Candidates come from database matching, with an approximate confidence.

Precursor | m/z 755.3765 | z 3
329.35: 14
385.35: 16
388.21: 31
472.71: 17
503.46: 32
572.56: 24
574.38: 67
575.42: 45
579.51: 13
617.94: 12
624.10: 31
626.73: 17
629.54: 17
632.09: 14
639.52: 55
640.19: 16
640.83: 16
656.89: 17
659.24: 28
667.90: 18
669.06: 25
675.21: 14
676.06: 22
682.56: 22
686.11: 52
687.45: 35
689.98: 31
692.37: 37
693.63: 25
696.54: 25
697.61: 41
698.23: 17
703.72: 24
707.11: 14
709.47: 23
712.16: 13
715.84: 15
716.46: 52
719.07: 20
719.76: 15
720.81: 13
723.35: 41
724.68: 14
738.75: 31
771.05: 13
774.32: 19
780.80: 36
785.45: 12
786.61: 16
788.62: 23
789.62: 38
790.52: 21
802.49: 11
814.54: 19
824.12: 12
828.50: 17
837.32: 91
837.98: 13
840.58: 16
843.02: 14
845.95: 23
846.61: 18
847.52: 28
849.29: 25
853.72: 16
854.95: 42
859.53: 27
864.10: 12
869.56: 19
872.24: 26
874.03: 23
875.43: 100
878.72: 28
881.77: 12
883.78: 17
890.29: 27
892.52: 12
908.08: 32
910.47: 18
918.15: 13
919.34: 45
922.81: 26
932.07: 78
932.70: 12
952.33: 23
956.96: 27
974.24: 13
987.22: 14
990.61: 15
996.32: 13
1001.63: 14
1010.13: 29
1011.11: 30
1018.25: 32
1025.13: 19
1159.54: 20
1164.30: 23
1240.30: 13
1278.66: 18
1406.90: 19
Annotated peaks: 388.21 (y4) | 503.46 (y5) | 572.56 (y12++) | 574.38 (y6) | 639.52 (b11++) | 667.90 (b12++) | 687.45 (y7) | 693.63 (y14++) | 703.72 (b13++) | 738.75 (b14++) | 788.62 (y8) | 789.62 (b15++) | 845.95 (b16++) | 859.53 (y9) | 875.43 (y17++) | 881.77 (b17++) | 996.32 (y19++) | 1010.13 (b20++)
Sequence: TATEIDTM(+15.99)EIRGAATIADAAAR
Confidence in the match: very high
Modified residues: oxidation on M8
Elemental formula: C92H158N28O36S
Monoisotopic mass: 2263.1114 Da
Explained intensity: 24%
Bonds covered: 13 of 21
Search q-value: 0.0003
Protein: Ribose 1,5-bisphosphate isomerase (HVO_0966, D4GV73)
Organism: Haloferax volcanii
Precursor neutral mass: 2263.108 Da

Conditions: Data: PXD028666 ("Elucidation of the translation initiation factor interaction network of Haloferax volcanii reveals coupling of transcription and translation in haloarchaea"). Source organism: Haloferax volcanii. Conditions of this sample: material: cytoplasmic extract, nickel affinity eluate; extract: His6-tag co-affinity isolation, tryptic digest. Protease: trypsin. The instrument was LTQ Orbitrap Velos, and the fragmentation method was CID. Expect fragment mass errors of up to 0.5 m/z.